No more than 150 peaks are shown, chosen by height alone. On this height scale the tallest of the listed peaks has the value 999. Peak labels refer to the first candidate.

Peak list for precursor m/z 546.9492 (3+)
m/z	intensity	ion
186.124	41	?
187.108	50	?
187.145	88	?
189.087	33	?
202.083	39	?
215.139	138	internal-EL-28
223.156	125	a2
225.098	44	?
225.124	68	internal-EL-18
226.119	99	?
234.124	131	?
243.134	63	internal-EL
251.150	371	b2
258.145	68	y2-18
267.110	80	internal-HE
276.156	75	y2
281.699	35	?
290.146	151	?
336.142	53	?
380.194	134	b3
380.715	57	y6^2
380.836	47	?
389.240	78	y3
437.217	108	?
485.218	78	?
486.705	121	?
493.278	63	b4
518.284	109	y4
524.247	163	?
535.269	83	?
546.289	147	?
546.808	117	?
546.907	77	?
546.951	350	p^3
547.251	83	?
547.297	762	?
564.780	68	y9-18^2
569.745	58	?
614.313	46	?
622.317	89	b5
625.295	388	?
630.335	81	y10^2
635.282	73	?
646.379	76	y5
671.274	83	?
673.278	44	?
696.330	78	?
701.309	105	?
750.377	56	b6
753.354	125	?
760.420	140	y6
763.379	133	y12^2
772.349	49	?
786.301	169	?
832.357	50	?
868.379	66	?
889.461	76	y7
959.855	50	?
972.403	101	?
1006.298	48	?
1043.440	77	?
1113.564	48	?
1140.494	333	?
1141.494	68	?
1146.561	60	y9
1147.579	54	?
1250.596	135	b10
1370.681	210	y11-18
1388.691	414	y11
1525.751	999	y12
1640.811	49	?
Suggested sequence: LHELEQENKELEK
Estimated probability: 0.99
Other contenders: none
Monoisotopic mass: 1637.8261 Da
Mass error: -0.2 ppm
Share of listed intensity explained: 48%
Source protein: Protein PEA2 (PEA2, P40091)
Organism: Saccharomyces cerevisiae
Observed mass: 1637.826 Da
Residues whose order the peaks leave open: E12-K13

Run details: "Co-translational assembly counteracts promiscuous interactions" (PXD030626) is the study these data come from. The sample derives from Saccharomyces cerevisiae. The sample: material: affinity pull-down eluate. Protein cleavage by trypsin. Instrument used: Orbitrap Fusion Lumos. Where isotope peaks gave a fragment's charge, it was converted to its singly charged m/z.